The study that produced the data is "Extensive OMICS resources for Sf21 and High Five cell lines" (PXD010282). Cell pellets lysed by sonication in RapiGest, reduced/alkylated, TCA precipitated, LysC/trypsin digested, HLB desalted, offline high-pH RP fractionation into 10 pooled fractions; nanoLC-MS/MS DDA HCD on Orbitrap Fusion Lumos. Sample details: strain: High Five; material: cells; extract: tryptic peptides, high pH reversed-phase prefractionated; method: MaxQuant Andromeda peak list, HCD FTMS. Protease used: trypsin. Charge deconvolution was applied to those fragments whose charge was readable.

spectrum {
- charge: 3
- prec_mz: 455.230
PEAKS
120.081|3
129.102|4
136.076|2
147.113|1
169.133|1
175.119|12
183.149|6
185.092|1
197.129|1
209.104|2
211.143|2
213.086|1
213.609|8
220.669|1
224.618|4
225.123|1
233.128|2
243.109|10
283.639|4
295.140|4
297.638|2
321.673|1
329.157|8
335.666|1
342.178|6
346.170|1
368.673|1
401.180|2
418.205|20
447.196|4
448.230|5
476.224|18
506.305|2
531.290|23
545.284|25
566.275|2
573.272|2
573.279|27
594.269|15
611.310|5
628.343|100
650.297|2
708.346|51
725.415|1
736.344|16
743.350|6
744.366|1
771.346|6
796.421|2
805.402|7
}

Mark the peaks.
- 628.343: y5
- 708.346: a6
- 573.279: b5
- 545.284: a5
- 531.290: y4
- 418.205: y3
- 476.224: b4
- 736.344: b6
- 175.119: y1
- 329.157: b3
- 183.149: internal PL-CO
- 448.230: a4
- 611.310: y5-NH3
- 120.081: imm(F)
- 136.076: imm(Y)
- 401.180: y3-NH3
- 211.143: internal PL
- 368.673: b6++

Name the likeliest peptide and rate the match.
  GDRFPYPLQDR (0.99)